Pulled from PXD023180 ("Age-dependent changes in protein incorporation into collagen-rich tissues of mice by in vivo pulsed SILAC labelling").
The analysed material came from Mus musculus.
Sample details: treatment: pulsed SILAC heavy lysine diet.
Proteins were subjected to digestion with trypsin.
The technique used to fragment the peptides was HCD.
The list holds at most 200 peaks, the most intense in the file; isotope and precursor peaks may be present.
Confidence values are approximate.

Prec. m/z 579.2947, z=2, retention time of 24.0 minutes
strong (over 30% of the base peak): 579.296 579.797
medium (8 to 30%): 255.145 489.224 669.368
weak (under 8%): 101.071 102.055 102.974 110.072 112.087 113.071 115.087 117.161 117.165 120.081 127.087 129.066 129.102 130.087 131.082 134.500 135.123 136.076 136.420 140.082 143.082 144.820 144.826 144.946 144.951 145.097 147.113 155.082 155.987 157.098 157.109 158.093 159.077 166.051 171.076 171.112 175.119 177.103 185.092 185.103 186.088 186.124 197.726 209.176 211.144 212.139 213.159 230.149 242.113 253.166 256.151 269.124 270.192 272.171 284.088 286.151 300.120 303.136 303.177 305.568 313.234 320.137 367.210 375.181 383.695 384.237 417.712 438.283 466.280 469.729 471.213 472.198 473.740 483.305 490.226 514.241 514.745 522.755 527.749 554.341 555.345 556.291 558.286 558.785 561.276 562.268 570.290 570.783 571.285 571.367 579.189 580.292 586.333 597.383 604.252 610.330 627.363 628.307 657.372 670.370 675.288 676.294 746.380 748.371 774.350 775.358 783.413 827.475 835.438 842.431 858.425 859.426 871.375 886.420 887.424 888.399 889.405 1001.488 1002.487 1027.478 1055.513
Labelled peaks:
175.119  y1 +R
272.171  y2 +P
375.181  y3 +C
489.224  y4 +N
604.252  y5 +D
675.288  y6 +A
774.350  y7 +V
888.399  y8 +N
522.755  y9^2+ +R
270.192  b2 +IR
384.237  b3 +N
483.305  b4 +V
554.341  b5 +A
669.368  b6 +D
783.413  b7 +N
886.420  b8 +C
157.109  y1-H2O
158.093  y1-NH3
255.145  y2-NH3
471.213  y4-H2O
472.198  y4-NH3
871.375  y8-NH3
1027.478  y9-NH3
514.241  y9-NH3^2+
253.166  b2-NH3
367.210  b3-NH3
466.280  b4-NH3
383.695  b7-NH3^2+
858.425  a8
570.290  parent-H2O^2+
570.783  parent-NH3^2+
579.296  parent^2+
171.112  internal-VA
112.087  imm(R-NH3)
256.151  y2-NH3 13C
490.226  y4 13C
514.745  y9-NH3^2+ 13C
555.345  b5 13C
571.285  parent-NH3^2+ 13C
579.797  parent^2+ 13C
580.292  parent^2+ 13C2
670.370  b6 13C
676.294  y6 13C
775.358  y7 13C
859.426  a8 13C
887.424  b8 13C
889.405  y8 13C
Possible sequences:
1) IRNVADNCPR, 0.99
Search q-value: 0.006
Neutral mass: 1156.575 Da